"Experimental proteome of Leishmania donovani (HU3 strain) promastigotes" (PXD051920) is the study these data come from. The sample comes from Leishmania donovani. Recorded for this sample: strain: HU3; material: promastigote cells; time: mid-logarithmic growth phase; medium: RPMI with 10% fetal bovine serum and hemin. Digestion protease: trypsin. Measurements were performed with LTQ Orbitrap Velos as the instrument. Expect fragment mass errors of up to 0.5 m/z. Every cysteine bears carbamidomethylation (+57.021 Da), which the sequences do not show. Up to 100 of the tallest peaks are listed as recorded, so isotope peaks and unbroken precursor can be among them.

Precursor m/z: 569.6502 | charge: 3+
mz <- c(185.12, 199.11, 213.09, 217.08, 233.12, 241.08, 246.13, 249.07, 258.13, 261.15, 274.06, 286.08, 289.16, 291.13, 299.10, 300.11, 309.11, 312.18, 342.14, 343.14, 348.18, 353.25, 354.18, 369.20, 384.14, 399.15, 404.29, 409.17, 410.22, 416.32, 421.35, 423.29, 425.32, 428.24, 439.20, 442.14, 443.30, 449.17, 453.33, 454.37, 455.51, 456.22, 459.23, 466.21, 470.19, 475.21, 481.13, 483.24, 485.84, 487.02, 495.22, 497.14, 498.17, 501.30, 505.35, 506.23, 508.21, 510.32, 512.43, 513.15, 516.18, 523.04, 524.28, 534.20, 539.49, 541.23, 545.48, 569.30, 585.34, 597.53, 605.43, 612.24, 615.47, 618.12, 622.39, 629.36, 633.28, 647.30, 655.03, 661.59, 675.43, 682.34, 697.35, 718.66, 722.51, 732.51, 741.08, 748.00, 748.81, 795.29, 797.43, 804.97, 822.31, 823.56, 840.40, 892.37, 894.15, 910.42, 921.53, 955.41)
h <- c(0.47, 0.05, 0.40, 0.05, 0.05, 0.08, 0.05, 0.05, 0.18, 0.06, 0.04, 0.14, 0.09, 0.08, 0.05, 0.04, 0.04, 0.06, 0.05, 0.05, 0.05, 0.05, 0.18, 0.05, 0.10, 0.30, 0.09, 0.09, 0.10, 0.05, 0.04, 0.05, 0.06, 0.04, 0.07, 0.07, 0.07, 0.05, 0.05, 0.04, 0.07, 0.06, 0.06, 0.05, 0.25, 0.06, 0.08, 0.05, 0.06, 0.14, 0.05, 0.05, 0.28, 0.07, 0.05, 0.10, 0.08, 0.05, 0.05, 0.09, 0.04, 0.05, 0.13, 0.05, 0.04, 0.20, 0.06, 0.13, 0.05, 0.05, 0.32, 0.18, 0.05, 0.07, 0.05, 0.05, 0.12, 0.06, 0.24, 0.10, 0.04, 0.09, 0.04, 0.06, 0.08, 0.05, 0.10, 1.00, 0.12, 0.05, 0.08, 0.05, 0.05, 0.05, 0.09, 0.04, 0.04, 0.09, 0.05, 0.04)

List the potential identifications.
1. VLWVALDGLQHADAAK (near certain, 99%)

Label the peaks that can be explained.
185.12 (a2), 213.09 (b2), 289.16 (y3), 399.15 (b3), 404.29 (y4), 475.21 (y5), 498.17 (b4), 513.15 (y10^2), 605.43 (y12^2), 612.24 (y6), 655.03 (y13^2), 682.34 (b6), 748.00 (y14^2), 797.43 (b7), 910.42 (y9)